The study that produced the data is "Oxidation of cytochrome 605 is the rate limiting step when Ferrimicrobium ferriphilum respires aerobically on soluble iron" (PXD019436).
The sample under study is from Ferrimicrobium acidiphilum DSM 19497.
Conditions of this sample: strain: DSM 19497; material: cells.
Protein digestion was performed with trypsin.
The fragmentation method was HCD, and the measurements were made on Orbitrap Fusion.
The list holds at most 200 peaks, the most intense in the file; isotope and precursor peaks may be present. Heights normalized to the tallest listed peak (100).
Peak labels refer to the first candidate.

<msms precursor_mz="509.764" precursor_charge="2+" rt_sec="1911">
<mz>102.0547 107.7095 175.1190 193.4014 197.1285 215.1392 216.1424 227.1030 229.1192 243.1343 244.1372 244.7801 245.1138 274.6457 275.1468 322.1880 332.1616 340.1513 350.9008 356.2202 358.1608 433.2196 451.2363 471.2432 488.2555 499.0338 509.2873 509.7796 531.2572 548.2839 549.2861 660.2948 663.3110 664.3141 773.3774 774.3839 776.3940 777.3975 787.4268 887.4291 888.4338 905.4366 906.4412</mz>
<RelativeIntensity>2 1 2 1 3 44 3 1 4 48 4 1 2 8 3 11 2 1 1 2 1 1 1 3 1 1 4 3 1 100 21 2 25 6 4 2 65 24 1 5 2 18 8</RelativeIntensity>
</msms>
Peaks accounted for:
ion	m/z
y1+	175.12
y2+	322.19
y3+	451.24
y4+	548.28
y4++	274.65
y5+	663.31
y5++	332.16
y6+	776.39
y7+	905.44
b2+	243.13
b3+	356.22
b4+	471.24
y3-H2O+	433.22
y4-NH3+	531.26
y7-H2O+	887.43
a2+	215.14
internal PE	227.10
internal ID	229.12
internal EID-H2O	340.15
internal EID	358.16
immonium E	102.05
a2+ 13C	216.14
b2+ 13C	244.14
y4++ 13C	275.15
y4+ 13C	549.29
y5+ 13C	664.31
y6+ 13C	777.40
y7-H2O+ 13C	888.43
y7+ 13C	906.44
Interpretation: LEIDPEFR
Probability: 99%
Mods: none
Chemical formula: C46H71N11O15
Bond coverage: 7 of 7
Protein: RNA polymerase-associated protein RapA (FEAC_10560, A0A0D8FVH5)
Observed mass: 1017.513 Da